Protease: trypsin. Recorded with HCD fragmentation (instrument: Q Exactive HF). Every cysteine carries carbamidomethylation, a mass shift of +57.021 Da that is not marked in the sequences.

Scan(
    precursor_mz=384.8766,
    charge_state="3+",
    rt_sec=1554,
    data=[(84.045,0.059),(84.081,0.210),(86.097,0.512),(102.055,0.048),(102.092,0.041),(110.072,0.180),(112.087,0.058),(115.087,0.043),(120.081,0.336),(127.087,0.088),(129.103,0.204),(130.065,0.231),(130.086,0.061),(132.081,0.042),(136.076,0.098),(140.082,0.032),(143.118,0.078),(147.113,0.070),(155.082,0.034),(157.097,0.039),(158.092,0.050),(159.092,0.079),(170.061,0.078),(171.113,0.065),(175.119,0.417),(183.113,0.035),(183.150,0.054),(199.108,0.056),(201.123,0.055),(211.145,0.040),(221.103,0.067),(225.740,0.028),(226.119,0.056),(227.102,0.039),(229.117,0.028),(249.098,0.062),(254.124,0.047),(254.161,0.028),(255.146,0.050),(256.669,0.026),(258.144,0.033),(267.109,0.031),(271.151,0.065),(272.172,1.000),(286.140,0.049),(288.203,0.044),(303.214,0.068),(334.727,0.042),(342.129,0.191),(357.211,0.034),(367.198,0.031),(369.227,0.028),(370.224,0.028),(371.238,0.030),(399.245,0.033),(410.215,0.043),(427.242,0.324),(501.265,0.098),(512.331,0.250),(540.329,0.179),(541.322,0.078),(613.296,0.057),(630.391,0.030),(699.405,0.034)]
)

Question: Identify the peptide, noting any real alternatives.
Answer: NRVGLPEDPR
Confidence: very high

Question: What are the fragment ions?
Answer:
y2: 272.172
imm. L/I: 86.097
y1: 175.119
b4: 427.242
a5: 512.331
int(VG-CO): 129.103
int(PED): 342.129
b5: 540.329
int(GL-CO): 143.118
b2: 271.151
int(GL): 171.113
imm. E-H2O: 84.045
imm. R-NH3: 112.087
y5: 613.296
int(PE-CO): 199.108
int(LP-CO): 183.150
y2-NH3: 255.146
y1-NH3: 158.092
imm. E: 102.055
b2-NH3: 254.124
b4-NH3: 410.215
int(LP): 211.145
int(PE): 227.102
int(VG): 157.097
a4: 399.245
b3: 370.224
y2-H2O: 254.161

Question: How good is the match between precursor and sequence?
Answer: Calc. m/z 384.8755, error +2.8 ppm.

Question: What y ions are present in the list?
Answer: y1, y2 and y5.

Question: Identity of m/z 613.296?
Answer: The peak at m/z 613.296 belongs to y5, i.e. the last 5 residues (PEDPR), charge 1+.